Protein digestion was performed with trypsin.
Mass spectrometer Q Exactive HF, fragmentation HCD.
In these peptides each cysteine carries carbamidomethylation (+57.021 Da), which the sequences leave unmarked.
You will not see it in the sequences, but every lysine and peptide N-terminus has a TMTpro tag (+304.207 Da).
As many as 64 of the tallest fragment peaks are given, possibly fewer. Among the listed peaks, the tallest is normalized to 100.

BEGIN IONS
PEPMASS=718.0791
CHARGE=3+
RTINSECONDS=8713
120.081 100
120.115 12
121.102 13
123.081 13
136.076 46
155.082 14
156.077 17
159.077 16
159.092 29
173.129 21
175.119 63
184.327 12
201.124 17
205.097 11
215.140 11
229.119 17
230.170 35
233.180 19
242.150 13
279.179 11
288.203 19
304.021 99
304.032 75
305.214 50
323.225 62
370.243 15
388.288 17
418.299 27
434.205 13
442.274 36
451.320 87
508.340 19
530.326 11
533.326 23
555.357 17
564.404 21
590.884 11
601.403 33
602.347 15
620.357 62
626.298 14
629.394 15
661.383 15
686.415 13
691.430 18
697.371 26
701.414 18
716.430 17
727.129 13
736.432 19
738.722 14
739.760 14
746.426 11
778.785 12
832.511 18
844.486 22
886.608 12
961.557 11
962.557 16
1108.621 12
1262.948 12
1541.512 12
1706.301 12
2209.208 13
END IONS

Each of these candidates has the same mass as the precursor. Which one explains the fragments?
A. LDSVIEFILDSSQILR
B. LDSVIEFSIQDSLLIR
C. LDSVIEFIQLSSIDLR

LDSVIEFSIQDSLLIR, option B. Count of matched b and y ions: 8 for A, 11 for B and 8 for C.

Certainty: 99%
Assignments:
* 120.081 = imm(F)
* 175.119 = y1
* 288.203 = y2
* 305.214 = cleaved tag
* 418.299 = b1
* 533.326 = b2
* 601.403 = y5
* 602.347 = b3-H2O
* 620.357 = b3
* 701.414 = b4-H2O
* 716.430 = y6
* 832.511 = b5
* 844.486 = y7
* 961.557 = b6
* 1108.621 = b7